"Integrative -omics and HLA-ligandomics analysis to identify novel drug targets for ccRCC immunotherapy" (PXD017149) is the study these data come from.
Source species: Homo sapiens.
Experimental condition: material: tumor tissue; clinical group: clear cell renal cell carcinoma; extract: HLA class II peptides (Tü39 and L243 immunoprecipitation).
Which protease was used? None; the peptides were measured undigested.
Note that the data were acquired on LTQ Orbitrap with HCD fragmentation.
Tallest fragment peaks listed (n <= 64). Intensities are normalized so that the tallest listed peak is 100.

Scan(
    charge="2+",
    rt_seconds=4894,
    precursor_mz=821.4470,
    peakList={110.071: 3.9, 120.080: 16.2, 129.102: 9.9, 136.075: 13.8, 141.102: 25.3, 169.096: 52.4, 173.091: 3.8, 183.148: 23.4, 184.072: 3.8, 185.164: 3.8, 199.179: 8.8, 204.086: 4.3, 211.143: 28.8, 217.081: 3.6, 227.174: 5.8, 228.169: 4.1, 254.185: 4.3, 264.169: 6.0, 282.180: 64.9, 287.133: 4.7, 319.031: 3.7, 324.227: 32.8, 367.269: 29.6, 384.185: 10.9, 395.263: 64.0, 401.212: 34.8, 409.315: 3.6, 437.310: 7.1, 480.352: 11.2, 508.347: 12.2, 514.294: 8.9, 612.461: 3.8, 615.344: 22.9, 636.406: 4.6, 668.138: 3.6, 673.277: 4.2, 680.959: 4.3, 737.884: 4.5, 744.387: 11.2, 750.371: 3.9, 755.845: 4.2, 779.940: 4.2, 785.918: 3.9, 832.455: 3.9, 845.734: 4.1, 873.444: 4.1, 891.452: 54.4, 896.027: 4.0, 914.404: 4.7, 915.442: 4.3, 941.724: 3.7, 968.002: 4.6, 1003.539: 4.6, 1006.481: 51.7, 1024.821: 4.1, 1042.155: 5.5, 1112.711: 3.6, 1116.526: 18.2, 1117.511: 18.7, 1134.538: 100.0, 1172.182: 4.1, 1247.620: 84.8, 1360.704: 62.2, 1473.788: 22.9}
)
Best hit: APILIQDFETLPRE (very strong, 99%)
Molecular formula: C75H120N18O23
Monoisotopic mass: 1640.8774 Da
Error: +1.3 ppm
Intensity explained: 87%
Bonds covered: 11 of 13
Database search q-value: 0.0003
From protein: von Willebrand factor (VWF, P04275)
Species: Homo sapiens
Stretches of unproven order: P12-E14
Matched peaks: 1134.538 (y9), 1247.620 (y10), 282.180 (b3), 395.263 (b4), 1360.704 (y11), 891.452 (y7), 169.096 (b2), 1006.481 (y8), 401.212 (y3), 324.227 (int(PIL)), 367.269 (a4), 211.143 (int(PI)), 141.102 (a2), 183.148 (int(PI-CO)), 1473.788 (y12), 615.344 (y5), 1117.511 (y9-NH3), 1116.526 (y9-H2O), 120.080 (Imm-F), 508.347 (b5), 480.352 (a5), 744.387 (y6), 384.185 (y3-NH3), 514.294 (y4), 199.179 (int(IL-CO)), 437.310 (int(PILI)), 264.169 (b3-H2O), 227.174 (int(IL)), 287.133 (y2-NH3), 636.406 (b6), 254.185 (a3), 873.444 (y7-H2O), 785.918 (y13++)